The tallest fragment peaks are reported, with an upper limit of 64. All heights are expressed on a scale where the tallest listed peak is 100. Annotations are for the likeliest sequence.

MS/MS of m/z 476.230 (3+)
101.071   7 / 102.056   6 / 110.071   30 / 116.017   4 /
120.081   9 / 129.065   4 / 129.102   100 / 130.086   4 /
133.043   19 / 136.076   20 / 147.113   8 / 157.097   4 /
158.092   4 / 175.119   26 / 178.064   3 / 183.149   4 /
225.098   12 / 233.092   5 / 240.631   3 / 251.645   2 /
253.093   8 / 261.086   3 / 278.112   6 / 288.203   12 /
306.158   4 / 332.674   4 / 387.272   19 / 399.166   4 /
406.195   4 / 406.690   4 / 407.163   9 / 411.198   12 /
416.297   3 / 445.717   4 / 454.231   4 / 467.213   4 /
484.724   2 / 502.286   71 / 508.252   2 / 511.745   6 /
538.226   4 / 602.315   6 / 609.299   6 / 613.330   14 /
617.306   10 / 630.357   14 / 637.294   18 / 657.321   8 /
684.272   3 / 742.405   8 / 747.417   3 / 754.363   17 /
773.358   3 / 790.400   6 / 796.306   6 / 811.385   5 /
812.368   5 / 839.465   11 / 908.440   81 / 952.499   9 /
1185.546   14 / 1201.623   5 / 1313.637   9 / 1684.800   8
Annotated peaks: 175.119: y1, 288.203: y2, 387.272: y3, 630.357: y5, 411.198: b4, 508.252: b5, 637.294: b6, 399.166: b7^2+, 158.092: y1-NH3, 613.330: y5-NH3, 773.358: y6-NH3, 306.158: b3-H2O, 609.299: a6, 101.071: immonium Q, 102.056: immonium E, 110.071: immonium H, 133.043: immonium C(cam)
Peptide: VSHSPEC[+57.0215]QDVLR (confident, 99%)
Elemental formula: C58H95N19O21S; Explained intensity: 27%; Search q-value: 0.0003; Species: Nematostella vectensis; Measured neutral mass: 1425.668 Da; Residues whose order the peaks leave open: V1-S4, Q8-D9

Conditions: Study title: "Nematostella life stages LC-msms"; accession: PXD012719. Source species: Nematostella vectensis. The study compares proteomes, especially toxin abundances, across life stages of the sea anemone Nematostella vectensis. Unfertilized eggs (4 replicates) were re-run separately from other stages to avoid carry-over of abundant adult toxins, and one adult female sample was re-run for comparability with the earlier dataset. Enzyme: trypsin. MS instrument: Q Exactive. Multiply charged fragments may be listed at their singly charged m/z, since the data were charge-deconvoluted.